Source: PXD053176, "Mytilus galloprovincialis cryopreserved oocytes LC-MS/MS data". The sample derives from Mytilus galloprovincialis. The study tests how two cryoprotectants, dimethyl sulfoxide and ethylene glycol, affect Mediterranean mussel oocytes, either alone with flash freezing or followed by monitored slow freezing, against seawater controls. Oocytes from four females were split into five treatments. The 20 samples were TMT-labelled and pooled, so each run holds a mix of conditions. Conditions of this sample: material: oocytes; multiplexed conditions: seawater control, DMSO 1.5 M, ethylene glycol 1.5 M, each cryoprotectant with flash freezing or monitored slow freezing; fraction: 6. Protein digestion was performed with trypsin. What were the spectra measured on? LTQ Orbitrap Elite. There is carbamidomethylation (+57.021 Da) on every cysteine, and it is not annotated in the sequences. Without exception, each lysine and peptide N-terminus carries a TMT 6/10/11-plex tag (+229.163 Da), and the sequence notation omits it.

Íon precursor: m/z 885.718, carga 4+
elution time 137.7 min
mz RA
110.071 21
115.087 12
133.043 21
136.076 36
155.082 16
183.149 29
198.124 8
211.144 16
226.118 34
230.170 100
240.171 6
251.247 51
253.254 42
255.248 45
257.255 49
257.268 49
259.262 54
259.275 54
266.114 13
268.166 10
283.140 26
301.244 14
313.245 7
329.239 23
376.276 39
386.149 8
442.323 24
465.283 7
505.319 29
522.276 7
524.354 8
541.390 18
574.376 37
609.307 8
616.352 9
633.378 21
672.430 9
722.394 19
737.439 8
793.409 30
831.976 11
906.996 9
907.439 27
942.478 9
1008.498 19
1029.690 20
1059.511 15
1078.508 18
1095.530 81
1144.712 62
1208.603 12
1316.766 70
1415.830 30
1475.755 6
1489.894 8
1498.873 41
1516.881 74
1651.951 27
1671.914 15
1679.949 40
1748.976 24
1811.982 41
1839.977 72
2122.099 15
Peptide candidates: {"YESLYGPQFKPCQMLLDHANDPTK": "good"}
Molecular formula: C151[13C]12H250N35[15N]3O45S2 | Calculated monoisotopic mass: 3538.8197 Da | From protein: Trifunctional enzyme subunit alpha, mitochondrial (MGAL_10B033388, A0A8B6CMG1) | Position in protein: 736-759 | Observed mass: 3538.843 Da
Ion assignments: immonium H = 110.071; immonium C(cam) = 133.043; immonium Y = 136.076; whole tag = 230.170; y1 = 376.276; b2 = 522.276; y3 = 574.376; b3 = 609.307; b4 = 722.394; b6 = 942.478; b10 = 1671.914